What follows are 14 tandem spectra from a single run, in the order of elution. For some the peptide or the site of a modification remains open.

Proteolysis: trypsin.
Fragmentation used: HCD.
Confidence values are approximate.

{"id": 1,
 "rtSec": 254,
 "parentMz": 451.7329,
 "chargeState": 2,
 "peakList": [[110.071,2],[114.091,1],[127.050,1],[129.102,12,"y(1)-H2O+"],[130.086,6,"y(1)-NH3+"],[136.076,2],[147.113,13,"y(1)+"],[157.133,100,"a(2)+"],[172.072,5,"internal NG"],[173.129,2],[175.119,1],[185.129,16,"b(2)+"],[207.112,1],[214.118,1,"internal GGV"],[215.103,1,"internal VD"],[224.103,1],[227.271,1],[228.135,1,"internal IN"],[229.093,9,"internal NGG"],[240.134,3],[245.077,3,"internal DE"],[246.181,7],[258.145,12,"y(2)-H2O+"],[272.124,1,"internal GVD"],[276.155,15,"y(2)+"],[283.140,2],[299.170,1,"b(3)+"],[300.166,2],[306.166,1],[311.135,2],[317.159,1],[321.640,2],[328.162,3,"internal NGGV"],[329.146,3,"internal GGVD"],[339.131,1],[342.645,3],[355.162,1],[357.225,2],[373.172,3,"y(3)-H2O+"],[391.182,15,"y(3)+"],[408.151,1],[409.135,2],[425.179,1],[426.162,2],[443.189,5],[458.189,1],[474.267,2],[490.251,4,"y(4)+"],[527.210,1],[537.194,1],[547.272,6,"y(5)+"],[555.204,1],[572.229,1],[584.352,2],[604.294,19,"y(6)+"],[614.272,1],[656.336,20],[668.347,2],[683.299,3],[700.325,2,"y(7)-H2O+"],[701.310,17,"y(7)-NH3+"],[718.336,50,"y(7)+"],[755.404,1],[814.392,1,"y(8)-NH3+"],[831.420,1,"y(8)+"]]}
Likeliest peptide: AINGGVDEK (prob. 0.99)
Explained intensity: 79%

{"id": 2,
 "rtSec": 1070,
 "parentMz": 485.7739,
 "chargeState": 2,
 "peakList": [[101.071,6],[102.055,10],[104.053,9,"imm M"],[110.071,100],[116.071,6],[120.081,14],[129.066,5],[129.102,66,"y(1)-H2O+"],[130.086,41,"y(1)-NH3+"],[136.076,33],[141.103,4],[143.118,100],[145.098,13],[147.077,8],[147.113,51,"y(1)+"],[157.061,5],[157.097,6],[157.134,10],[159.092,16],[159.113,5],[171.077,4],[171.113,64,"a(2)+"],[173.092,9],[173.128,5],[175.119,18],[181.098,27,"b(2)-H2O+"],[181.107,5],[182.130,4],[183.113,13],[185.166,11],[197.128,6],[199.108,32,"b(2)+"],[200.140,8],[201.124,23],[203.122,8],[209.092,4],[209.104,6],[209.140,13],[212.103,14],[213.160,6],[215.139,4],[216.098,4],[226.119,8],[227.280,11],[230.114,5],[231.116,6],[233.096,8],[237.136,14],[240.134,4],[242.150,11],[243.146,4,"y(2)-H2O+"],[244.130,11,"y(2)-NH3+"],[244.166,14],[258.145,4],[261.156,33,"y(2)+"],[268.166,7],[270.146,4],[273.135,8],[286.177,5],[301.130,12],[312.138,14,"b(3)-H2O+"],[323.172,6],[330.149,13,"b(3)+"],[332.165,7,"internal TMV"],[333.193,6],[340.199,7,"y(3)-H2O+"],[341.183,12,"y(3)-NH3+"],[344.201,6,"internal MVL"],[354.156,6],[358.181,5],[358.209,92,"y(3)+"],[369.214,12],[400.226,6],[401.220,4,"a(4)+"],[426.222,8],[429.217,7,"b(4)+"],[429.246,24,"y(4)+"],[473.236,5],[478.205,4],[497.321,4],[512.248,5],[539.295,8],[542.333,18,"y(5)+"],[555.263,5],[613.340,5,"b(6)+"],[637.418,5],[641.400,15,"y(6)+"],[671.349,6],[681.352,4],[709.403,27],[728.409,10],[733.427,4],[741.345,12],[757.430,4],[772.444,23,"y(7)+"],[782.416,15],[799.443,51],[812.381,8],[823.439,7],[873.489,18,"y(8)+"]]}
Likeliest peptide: PTMVLAPNK (prob. 0.99)
Explained intensity: 41%

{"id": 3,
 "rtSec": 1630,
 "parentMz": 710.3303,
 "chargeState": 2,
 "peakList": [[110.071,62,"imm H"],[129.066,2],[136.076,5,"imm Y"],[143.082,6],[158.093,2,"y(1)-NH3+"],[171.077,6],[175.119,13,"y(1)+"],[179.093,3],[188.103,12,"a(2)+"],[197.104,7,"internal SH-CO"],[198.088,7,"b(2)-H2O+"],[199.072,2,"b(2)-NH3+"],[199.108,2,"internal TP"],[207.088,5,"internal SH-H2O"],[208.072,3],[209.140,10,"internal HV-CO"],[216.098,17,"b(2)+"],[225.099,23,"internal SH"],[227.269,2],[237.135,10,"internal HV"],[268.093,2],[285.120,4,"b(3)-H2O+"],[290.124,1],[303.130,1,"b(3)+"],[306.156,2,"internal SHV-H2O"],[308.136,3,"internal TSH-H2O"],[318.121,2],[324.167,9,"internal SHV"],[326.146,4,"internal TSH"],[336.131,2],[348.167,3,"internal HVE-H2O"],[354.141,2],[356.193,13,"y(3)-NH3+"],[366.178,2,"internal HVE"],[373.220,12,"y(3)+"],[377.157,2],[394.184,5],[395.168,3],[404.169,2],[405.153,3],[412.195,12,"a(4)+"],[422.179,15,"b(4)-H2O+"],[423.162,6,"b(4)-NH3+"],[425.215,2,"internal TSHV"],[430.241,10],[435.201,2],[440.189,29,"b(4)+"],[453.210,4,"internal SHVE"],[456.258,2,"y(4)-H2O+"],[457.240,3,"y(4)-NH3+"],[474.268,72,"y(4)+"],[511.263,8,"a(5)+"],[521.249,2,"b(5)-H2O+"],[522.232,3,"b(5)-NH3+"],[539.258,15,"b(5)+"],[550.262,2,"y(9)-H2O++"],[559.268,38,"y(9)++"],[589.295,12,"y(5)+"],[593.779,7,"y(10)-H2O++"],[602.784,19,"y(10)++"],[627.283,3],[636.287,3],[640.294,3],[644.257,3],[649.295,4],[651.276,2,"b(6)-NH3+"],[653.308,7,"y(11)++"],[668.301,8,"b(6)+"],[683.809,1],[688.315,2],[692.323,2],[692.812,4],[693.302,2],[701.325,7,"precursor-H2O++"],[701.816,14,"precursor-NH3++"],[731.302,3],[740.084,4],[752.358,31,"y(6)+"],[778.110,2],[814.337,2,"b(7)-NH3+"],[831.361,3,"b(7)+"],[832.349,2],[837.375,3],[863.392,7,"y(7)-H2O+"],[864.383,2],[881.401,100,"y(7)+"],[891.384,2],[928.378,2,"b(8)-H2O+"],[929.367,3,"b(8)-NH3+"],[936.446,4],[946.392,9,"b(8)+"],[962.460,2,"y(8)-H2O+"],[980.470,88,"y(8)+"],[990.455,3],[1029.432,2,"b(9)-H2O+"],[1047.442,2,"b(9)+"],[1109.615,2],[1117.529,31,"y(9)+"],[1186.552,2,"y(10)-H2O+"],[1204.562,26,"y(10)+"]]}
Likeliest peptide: NTSHVEYDTPTR (prob. 0.99)
Explained intensity: 88%

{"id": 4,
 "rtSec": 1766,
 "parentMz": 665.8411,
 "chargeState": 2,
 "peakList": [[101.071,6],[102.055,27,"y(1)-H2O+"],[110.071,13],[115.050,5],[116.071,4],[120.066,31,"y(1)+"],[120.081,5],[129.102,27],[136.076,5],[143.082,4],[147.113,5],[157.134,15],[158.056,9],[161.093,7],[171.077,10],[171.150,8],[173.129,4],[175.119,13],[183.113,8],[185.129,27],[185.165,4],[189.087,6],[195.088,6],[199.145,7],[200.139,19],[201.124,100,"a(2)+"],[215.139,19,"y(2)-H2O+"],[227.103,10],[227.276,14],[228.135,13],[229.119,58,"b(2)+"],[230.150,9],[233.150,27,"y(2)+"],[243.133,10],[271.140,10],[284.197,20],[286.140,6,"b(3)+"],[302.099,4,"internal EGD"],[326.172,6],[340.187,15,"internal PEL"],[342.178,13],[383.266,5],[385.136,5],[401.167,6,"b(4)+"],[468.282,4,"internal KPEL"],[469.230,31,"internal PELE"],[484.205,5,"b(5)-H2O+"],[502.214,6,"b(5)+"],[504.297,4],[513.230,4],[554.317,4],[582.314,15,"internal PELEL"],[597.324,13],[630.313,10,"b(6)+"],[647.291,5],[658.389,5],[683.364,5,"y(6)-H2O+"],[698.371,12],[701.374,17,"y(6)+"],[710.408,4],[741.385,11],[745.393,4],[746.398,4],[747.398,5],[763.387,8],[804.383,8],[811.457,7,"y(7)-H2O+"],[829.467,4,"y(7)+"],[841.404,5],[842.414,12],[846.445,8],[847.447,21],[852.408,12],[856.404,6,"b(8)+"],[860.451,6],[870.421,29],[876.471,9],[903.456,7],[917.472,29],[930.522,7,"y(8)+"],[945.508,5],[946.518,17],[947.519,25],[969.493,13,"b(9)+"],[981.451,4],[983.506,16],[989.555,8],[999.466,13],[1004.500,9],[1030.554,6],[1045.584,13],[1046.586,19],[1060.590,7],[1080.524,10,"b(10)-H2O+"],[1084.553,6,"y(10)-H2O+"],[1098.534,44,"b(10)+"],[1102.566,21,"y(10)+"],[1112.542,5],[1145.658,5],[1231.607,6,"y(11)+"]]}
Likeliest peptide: VEGDTKPELELT (prob. 0.99)
Explained intensity: 42%

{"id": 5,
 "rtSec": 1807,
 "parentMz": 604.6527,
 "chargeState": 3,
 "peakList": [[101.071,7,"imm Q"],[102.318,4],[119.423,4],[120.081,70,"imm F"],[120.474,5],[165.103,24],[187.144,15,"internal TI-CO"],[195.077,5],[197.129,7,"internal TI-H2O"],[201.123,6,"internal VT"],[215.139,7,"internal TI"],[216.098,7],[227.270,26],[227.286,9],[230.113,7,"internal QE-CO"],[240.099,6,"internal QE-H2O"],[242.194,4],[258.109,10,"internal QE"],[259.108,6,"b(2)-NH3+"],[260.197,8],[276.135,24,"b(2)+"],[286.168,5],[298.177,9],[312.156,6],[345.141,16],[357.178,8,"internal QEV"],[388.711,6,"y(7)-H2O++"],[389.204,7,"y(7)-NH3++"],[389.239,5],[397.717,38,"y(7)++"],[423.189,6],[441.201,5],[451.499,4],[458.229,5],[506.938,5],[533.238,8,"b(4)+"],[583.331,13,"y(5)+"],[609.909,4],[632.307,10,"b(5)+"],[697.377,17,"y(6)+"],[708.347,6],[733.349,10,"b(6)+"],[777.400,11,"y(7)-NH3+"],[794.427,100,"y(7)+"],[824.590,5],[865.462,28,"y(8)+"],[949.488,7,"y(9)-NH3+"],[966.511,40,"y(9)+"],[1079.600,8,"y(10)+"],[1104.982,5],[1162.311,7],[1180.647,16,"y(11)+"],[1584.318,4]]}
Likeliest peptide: FQQEVTITAPNGLHTR (prob. 0.99)
Explained intensity: 72%

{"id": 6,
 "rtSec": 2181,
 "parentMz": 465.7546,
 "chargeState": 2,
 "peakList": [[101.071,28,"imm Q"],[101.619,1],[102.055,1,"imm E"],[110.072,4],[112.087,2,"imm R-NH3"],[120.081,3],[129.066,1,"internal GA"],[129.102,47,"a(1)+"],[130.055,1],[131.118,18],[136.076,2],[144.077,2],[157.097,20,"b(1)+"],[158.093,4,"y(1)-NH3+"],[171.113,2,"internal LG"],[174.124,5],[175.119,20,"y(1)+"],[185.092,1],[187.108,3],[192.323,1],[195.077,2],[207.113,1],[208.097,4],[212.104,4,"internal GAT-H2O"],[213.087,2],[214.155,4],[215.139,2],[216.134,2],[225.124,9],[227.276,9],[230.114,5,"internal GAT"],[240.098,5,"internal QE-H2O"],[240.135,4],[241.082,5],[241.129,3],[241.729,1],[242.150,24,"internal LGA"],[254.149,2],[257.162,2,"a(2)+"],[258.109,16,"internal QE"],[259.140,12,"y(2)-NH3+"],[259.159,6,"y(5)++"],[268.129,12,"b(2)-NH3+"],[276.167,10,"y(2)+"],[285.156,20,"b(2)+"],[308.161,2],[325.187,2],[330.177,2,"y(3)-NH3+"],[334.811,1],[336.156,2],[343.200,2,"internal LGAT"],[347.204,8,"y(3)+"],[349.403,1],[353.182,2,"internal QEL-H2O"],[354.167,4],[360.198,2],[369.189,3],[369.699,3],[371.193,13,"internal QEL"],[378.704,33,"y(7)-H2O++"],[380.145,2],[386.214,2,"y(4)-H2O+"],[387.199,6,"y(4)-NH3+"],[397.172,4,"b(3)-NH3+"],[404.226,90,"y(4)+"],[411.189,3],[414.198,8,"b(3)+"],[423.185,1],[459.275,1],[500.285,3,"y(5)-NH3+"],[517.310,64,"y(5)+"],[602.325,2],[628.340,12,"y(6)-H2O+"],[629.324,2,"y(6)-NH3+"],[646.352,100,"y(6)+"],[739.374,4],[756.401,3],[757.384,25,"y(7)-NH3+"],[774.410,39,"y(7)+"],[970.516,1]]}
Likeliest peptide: [+43.0058]-LQELGATR (prob. 0.85)
Explained intensity: 84%

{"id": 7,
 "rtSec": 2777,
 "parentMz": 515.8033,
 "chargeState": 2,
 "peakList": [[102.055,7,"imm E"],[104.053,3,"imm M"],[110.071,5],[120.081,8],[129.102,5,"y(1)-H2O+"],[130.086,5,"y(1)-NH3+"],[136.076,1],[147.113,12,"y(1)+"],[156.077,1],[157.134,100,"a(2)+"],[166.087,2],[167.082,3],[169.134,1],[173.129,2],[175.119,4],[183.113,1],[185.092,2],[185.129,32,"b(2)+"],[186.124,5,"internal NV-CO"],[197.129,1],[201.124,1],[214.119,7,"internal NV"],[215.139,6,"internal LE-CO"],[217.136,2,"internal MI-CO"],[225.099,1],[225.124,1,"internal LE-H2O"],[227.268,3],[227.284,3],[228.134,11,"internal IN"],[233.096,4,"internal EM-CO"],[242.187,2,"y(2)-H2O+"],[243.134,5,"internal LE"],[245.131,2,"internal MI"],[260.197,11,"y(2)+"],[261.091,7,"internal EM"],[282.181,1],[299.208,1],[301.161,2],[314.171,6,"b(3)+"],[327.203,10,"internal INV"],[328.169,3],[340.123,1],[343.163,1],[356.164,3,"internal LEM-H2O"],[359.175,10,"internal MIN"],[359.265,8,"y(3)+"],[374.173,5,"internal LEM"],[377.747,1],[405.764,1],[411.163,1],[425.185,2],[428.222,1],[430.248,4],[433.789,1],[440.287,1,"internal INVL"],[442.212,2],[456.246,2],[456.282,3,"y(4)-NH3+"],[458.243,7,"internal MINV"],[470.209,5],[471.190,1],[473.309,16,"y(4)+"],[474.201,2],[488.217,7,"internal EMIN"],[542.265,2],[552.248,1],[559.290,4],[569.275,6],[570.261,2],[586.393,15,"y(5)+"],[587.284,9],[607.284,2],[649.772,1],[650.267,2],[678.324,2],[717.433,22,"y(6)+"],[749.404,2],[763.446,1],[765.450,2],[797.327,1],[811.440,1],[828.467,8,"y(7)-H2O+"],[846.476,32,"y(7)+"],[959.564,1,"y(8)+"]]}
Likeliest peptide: ALEMINVLK (prob. 0.99)
Explained intensity: 78%

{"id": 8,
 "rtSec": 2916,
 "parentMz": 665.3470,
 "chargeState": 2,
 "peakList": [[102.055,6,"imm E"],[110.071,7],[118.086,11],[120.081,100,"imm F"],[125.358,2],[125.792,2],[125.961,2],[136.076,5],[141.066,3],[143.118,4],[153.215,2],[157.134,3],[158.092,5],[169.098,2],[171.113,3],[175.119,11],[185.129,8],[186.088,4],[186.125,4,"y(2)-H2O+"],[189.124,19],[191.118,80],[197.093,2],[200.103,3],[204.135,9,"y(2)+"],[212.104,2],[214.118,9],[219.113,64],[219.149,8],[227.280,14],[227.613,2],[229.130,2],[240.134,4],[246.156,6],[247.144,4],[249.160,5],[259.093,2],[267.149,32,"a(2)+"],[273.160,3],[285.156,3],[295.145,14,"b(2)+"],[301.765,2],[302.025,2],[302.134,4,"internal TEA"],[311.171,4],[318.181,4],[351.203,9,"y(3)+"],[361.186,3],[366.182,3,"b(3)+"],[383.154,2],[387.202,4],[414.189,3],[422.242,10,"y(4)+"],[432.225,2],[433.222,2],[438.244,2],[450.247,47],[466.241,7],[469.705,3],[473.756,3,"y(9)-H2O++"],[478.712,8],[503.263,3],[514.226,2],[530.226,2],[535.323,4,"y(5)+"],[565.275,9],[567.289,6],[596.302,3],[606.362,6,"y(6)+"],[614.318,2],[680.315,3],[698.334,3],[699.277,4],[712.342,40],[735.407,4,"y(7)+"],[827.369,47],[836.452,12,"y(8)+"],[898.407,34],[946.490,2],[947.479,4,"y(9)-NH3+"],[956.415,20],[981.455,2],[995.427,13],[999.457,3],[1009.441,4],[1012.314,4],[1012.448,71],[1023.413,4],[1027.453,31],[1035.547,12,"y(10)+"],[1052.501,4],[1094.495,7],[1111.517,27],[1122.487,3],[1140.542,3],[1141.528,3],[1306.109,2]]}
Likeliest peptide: FFAQTEALAFGK (prob. 0.98)
Explained intensity: 23%

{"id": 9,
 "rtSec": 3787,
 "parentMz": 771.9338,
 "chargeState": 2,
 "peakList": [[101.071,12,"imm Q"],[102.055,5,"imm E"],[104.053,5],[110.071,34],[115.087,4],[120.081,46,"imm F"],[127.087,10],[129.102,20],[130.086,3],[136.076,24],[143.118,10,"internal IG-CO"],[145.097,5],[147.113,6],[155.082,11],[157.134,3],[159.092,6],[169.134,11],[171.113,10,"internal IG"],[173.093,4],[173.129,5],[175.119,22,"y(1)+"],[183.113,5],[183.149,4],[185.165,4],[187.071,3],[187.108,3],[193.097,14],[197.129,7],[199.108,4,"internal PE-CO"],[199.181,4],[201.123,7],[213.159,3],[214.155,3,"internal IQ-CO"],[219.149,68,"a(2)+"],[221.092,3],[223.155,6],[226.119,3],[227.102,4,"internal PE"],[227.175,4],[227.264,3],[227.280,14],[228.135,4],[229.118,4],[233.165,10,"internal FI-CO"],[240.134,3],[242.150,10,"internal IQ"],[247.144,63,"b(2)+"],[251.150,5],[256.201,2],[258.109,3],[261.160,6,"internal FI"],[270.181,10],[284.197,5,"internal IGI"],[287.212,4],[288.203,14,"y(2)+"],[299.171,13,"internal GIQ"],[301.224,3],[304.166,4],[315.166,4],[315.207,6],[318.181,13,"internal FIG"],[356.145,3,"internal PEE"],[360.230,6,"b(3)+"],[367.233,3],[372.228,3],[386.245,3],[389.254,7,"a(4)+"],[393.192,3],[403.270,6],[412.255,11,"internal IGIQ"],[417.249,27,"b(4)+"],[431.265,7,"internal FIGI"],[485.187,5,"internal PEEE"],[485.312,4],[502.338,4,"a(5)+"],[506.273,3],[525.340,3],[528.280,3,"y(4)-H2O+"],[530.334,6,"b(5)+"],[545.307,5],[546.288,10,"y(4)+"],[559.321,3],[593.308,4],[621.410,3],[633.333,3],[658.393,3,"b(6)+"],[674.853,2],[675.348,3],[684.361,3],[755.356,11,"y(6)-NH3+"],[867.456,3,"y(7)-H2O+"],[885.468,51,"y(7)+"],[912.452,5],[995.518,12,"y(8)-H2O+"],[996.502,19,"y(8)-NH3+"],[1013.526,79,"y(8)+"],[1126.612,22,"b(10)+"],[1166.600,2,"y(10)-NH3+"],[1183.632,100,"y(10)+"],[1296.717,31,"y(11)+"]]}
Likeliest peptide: VFIGIQLPEEEIR (prob. 0.99)
Explained intensity: 68%

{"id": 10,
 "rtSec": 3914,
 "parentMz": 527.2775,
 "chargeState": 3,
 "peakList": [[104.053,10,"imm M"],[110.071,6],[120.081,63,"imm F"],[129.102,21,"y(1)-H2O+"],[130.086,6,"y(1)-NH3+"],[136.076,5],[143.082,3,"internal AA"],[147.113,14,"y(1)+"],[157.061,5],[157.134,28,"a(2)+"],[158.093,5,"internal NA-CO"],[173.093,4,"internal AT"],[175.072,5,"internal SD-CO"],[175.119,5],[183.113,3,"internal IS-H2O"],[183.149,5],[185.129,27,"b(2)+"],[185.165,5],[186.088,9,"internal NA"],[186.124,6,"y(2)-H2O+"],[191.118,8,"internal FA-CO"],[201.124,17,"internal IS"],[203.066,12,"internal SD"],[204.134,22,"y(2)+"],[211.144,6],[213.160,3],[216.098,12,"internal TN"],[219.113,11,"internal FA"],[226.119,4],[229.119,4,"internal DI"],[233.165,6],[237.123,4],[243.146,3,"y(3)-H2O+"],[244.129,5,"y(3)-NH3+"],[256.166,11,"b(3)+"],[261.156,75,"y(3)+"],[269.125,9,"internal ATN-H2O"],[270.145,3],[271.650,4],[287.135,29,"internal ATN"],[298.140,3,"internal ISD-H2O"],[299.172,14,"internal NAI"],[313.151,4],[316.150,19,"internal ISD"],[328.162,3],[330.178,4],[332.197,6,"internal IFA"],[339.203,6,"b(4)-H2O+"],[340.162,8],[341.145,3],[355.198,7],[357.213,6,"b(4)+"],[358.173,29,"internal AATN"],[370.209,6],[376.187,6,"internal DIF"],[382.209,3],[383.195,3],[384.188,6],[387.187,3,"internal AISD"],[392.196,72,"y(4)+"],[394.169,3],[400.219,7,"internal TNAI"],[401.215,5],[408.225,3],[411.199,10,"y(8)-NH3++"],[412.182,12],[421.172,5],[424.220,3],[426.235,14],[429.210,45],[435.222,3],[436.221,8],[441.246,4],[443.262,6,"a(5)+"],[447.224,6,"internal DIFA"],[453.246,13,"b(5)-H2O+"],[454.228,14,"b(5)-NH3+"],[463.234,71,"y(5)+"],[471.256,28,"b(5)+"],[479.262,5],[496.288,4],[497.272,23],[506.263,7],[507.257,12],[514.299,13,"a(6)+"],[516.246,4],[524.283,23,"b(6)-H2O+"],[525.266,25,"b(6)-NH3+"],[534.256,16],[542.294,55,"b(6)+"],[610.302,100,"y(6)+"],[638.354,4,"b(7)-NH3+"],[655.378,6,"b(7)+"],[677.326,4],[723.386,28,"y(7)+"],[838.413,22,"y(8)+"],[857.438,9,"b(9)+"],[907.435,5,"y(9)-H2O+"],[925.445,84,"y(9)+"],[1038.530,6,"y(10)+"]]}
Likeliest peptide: IAATNAISDIFAMGGK (prob. 0.99)
Explained intensity: 80%

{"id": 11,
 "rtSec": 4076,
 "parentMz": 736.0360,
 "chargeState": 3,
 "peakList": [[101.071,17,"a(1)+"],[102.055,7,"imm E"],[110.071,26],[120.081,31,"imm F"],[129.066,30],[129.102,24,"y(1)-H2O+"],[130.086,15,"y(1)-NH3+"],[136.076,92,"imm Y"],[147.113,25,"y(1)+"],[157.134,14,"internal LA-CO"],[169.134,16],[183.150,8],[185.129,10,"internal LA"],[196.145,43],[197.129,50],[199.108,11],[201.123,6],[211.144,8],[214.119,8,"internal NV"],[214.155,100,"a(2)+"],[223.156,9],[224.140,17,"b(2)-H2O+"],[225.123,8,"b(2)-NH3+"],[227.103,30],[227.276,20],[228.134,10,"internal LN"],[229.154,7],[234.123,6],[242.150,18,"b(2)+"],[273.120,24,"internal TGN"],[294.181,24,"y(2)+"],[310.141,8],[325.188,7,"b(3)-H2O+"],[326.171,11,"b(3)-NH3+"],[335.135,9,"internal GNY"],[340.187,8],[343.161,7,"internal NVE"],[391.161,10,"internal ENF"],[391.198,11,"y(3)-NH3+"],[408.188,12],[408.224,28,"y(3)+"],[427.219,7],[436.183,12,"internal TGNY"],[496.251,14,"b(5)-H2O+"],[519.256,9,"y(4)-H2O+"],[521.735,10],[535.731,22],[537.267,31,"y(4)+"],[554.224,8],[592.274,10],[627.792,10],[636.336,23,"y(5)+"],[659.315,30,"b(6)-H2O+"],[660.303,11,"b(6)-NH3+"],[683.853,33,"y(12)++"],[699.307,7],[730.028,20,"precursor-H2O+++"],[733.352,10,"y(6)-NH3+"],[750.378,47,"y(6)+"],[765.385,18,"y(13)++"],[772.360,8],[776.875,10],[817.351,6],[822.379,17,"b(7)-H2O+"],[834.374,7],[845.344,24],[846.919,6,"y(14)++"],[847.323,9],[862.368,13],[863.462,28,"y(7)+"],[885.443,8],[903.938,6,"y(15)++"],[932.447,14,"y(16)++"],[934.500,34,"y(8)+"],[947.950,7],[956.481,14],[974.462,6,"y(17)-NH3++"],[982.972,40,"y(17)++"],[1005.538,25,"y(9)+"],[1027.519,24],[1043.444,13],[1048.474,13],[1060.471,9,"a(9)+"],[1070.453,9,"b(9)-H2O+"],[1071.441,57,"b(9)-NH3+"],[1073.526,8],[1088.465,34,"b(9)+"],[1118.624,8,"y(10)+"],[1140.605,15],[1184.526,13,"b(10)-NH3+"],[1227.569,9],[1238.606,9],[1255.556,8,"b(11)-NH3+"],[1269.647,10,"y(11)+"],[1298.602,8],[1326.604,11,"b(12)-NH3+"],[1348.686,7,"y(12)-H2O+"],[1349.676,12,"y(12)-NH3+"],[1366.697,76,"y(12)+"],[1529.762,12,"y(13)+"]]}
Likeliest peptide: QITGNYYPELAALNVENFK and a sodium ion in place of a proton (+21.982 Da), position not fixed by the fragments (prob. 0.90)

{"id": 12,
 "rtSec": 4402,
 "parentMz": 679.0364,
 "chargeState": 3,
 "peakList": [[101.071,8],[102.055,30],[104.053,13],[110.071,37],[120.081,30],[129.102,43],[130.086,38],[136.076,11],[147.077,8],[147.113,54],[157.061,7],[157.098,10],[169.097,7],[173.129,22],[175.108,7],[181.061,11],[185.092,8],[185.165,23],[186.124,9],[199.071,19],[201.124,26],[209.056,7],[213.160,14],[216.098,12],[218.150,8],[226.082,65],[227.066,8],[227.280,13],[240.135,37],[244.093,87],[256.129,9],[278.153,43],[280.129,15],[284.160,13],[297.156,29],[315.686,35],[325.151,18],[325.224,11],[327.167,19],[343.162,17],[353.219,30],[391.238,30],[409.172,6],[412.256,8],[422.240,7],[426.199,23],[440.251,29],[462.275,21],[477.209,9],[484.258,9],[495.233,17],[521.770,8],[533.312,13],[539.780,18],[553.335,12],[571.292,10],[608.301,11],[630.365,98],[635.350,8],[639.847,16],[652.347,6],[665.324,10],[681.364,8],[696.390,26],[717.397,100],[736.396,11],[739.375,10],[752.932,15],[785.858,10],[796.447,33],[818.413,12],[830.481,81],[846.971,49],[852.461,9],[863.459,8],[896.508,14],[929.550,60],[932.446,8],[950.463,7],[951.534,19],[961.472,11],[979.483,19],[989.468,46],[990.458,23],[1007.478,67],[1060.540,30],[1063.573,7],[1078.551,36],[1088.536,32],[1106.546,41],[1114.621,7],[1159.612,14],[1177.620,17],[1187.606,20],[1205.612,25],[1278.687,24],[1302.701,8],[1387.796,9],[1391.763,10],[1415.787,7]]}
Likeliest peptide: unidentified

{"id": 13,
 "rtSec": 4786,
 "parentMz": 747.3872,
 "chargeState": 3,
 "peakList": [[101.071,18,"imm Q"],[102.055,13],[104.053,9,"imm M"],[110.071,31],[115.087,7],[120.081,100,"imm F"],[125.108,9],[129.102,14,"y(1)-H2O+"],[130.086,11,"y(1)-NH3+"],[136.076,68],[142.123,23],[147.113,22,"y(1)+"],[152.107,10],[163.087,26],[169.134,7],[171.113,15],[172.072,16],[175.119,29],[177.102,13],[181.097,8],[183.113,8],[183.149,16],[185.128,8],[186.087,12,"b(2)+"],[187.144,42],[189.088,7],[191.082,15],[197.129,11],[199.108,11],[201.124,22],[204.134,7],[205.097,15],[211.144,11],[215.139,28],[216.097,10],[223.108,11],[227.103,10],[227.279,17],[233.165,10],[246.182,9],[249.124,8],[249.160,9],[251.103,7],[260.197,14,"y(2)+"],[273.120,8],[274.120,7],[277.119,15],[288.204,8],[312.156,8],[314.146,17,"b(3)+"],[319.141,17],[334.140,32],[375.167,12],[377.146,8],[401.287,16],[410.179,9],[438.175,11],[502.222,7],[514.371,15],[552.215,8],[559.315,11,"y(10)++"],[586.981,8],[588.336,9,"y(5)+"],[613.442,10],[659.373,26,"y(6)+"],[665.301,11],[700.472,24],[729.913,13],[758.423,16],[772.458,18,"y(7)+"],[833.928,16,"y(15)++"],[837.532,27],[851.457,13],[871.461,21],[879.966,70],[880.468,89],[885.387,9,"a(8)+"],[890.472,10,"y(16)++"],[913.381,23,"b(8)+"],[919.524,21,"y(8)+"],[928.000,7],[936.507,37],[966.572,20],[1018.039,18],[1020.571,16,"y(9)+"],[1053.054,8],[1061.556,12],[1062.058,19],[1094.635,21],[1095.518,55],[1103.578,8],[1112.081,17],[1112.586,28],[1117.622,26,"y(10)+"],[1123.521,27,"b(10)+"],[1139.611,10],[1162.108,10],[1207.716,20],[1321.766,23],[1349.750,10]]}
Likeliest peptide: ANQFLGMEPLPTFIANDVIK + a sodium ion in place of a proton (+21.982 Da) (site open) (prob. 0.90)

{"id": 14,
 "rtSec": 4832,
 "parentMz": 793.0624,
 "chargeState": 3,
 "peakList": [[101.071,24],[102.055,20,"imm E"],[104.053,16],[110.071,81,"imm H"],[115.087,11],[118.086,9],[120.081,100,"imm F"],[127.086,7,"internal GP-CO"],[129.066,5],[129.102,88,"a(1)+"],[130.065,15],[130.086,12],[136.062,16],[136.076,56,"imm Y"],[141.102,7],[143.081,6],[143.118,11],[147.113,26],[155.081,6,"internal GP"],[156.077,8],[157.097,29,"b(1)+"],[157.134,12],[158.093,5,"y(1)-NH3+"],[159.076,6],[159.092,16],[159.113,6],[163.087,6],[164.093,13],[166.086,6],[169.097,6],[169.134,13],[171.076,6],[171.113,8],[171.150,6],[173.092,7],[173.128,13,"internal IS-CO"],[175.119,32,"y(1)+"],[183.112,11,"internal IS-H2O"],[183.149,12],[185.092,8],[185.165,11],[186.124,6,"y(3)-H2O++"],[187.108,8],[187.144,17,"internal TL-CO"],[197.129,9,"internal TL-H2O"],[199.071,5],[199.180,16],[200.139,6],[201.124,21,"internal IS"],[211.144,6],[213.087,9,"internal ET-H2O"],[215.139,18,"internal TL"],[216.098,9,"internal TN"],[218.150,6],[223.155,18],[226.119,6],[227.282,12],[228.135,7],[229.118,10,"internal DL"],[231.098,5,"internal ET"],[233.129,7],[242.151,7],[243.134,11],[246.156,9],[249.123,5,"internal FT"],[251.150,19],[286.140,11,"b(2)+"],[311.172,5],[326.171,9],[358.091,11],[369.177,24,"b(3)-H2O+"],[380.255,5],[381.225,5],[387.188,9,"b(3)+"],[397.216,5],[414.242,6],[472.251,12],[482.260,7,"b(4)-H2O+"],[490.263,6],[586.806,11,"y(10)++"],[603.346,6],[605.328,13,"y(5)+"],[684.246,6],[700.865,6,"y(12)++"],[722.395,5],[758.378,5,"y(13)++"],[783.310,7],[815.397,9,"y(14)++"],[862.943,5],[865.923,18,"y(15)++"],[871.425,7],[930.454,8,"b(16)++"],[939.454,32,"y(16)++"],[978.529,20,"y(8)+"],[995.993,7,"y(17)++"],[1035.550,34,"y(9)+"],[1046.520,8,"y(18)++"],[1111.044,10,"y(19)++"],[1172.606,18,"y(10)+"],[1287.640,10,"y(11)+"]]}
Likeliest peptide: [+43.0058]-IETLFTNDLDHGPYISETLR (prob. 0.85)
Explained intensity: 60%